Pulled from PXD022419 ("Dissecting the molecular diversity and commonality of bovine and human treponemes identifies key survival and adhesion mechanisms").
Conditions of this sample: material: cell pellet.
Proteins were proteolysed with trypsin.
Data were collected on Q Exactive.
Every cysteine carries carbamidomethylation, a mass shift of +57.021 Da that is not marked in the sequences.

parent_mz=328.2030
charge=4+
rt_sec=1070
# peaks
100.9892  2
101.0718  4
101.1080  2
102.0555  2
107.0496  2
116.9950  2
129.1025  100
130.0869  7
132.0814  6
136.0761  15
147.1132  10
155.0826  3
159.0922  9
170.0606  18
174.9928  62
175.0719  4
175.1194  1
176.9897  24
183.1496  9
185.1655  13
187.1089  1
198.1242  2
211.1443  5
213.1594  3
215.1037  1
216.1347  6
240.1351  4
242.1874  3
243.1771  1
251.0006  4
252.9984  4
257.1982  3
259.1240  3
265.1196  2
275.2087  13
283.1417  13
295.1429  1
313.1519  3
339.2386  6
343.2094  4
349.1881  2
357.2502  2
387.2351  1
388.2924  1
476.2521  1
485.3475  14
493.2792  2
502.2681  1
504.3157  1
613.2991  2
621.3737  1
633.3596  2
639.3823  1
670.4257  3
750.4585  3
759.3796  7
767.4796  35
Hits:
#1 LVDSKPGQPIKK: very high
PTMs: none
Theoretical neutral mass: 1308.7765 Da
Precursor mass error: +4.8 ppm
Share of listed intensity explained: 52%
Cleavages seen: 7 of 11
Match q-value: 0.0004
Fragment ions:
129.1025,y1-18
767.4796,y7
485.3475,y4
275.2087,y2
283.1417,int. PGQ
185.1655,a2
147.1132,y1
130.0869,y1-17
339.2386,int. PIK
101.0718,Imm-Q
257.1982,y2-18
670.4257,y6
750.4585,y7-17
213.1594,b2
101.1080,Imm-K
493.2792,int. PGQPI
388.2924,y3
243.1771,y4^2
621.3737,int. PGQPIK